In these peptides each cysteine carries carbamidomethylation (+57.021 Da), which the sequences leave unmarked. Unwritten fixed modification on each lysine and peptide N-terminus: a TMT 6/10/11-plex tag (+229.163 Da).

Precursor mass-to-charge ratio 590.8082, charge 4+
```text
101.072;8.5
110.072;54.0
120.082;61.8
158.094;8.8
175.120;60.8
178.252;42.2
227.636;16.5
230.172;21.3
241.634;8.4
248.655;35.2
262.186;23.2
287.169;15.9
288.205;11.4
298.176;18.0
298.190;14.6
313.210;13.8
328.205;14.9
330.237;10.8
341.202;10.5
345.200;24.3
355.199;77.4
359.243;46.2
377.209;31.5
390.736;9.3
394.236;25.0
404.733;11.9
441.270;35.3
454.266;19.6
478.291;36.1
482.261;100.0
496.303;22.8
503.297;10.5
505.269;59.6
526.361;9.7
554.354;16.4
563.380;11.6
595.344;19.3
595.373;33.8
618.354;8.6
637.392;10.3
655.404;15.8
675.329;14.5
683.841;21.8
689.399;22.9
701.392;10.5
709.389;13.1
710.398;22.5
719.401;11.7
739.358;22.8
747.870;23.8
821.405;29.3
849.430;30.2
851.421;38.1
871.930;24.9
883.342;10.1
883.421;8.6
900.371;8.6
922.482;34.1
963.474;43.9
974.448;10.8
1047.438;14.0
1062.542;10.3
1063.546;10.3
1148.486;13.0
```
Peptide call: M(+15.99)QLTFQQCRPDDVHALR
Confidence: near certain, 99%
Modified residues: oxidation on M1; Calculated monoisotopic mass: 2359.1728 Da; Share of listed intensity explained: 53%; Cleavages seen: 13 of 16; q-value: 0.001; Source protein: Prolyl aminopeptidase (Dhaf_2363, B8FTF8); Position in protein: 1-17; Taxon: Desulfitobacterium hafniense; Measured neutral mass: 2359.204 Da
Assignments: y1 175.120, y2 288.205, y3 359.243, y4 496.303, y4^2 248.655, y5 595.373, y5^2 298.190, y6 710.398, y8 922.482, y11^2 683.841, y12^2 747.870, y13^2 821.405, y14^2 871.930, b1 377.209, b2 505.269, b3 618.354, b4 719.401, b12^2 883.421, y1-NH3 158.094, y4-H2O 478.291, y11-NH3^2 675.329, y12-NH3^2 739.358, b2-CH4SO 441.270, b3-CH4SO 554.354, b4-CH4SO 655.404, b4-H2O 701.392, imm Q 101.072, imm H 110.072, imm F 120.082, whole tag 230.172

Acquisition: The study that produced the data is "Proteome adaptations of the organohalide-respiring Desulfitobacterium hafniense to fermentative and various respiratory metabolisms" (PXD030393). Sample from Desulfitobacterium hafniense DCB-2. Sample details: strain: DCB-2; material: cells; extract: OFF-Gel peptide fraction; fraction: 10. The digest was prepared with trypsin. Which instrument and fragmentation? Orbitrap Fusion Lumos and HCD.